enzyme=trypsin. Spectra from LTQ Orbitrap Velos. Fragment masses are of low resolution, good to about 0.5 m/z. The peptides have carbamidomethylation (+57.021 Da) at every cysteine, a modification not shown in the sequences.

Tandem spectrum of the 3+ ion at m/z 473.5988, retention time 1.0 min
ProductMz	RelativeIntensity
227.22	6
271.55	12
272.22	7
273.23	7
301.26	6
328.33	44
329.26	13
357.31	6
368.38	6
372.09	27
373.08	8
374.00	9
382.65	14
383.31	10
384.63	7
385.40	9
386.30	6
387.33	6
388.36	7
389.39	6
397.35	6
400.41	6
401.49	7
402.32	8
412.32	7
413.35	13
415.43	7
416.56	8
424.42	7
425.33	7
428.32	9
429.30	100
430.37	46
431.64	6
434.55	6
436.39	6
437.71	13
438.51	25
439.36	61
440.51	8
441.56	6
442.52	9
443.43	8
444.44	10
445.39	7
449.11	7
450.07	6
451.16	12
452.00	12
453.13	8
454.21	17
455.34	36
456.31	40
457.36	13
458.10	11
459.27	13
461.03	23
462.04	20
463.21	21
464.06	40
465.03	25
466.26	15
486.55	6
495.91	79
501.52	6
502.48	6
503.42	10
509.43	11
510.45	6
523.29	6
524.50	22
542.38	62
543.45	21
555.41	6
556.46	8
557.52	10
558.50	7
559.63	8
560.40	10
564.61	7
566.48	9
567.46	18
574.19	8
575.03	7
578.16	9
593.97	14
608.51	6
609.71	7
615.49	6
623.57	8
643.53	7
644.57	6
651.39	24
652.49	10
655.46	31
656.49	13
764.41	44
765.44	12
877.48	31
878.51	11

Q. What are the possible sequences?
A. YTSEIGIIIGPQK
Estimated confidence: almost certain, 99%

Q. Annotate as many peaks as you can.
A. 429.30 is y4, 542.38 is y5, 655.46 is y6, 328.33 is y6^2, 413.35 is y8^2, 578.16 is y11^2, 651.39 is b6, 764.41 is b7, 382.65 is b7^2, 877.48 is b8, 439.36 is b8^2, 495.91 is b9^2, 524.50 is b10^2, 463.21 is b4-18, 543.45 is y5 13C, 652.49 is b6 13C, 656.49 is y6 13C, 765.44 is b7 13C, 878.51 is b8 13C

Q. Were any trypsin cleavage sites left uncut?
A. There are none.